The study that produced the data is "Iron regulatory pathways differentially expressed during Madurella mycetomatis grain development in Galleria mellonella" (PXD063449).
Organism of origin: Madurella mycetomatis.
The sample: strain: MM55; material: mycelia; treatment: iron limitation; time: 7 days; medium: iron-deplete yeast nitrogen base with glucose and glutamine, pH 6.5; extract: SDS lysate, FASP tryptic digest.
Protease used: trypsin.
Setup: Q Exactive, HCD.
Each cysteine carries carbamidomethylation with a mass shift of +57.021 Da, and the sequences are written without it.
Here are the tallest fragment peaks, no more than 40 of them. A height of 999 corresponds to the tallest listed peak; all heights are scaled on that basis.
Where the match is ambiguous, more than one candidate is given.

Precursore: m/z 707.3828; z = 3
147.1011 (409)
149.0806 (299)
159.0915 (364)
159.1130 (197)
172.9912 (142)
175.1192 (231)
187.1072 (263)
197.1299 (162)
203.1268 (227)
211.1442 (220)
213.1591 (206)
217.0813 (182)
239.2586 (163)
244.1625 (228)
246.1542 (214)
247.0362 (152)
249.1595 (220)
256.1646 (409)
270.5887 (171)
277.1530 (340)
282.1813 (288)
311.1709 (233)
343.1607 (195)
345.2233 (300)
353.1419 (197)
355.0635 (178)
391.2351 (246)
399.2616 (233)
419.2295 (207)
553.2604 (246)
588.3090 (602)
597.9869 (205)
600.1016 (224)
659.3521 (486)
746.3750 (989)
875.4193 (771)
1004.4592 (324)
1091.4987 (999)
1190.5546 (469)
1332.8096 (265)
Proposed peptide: AALYLVSVLVSEESANEVAR
Conf.: 0.90
Modified residues: none; Chemical formula: C93H154N24O32; Share of listed intensity explained: 65%; Bond coverage: 12 of 19; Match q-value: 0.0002; Precursor neutral mass: 2119.127 Da; Specificity: one end was not made by the enzyme; Order not fixed by the main ion series: A1-L3, L5-L9, N16-E17
Matched peaks:
175.12 y_1 +R
246.15 y_2 +A
345.22 y_3 +V
588.31 y_5 +NE
659.35 y_6 +A
746.38 y_7 +S
875.42 y_8 +E
1004.46 y_9 +E
1091.50 y_10 +S
1190.55 y_11 +V
256.16 b_3 +AAL
419.23 b_4 +Y
391.24 a_4
159.11 internal VS-CO
187.11 internal VS
213.16 internal LV
217.08 internal SE
249.16 internal LY-CO
277.15 internal LY
343.16 internal NEV
399.26 internal LVSV